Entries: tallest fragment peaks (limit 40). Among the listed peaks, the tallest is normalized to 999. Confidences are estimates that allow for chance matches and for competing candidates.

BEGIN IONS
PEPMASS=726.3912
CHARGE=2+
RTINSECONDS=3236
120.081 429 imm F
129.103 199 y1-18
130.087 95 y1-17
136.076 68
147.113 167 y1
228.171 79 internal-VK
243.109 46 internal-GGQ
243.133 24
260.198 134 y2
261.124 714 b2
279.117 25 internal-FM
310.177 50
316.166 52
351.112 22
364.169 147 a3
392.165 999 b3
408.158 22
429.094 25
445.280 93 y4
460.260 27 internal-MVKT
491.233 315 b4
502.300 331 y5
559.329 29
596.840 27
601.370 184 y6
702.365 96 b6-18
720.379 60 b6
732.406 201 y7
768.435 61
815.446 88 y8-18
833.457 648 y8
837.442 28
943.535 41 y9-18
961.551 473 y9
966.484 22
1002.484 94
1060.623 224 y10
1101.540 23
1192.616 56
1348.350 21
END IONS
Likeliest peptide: [Acetyl]-AFMVKTMVGGQLK (confidence 0.99)
Mods: acetylation on the N-terminus
Chemical formula: C65H110N16O17S2
Precursor error: +0.2 ppm
Explained intensity: 90%
Protein: Complexin-3 (CPLX3, Q8WVH0)
Protein positions: 2-14

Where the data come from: Source species: Homo sapiens. The protease here was trypsin. Fragmentation = HCD.